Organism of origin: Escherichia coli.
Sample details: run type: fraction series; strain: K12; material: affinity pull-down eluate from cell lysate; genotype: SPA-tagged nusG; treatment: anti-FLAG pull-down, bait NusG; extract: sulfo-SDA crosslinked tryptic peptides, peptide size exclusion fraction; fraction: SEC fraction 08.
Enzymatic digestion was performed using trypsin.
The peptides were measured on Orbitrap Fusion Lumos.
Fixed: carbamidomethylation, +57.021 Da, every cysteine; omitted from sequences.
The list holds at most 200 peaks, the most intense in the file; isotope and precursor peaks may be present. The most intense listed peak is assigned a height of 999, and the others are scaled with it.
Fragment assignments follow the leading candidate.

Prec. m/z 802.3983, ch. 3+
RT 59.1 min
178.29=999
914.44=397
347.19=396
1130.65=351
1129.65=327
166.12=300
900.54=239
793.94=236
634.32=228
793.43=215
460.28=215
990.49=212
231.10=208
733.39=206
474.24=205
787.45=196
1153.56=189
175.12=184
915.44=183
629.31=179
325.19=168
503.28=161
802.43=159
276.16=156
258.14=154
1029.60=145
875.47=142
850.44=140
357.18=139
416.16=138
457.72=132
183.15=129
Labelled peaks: 503.28: y5 | 634.32: y6 | 733.39: y7 | 875.47: y9 | 990.49: y10 | 1153.56: y11 | 629.31: b5 | 914.44: b8 | 457.72: b8^2+ | 850.44: b8-64 | 357.18: DAAV internal | 915.44: b8 13C
Sequence: RPDLM[Oxidation]IDGPLQYDAAVMADVAK
Confidence in the match: 90%
Runners-up: none
Modifications: oxidation on M5
Monoisotopic mass: 2404.1767 Da
Mass error: -1.5 ppm
Share of listed intensity explained: 31%
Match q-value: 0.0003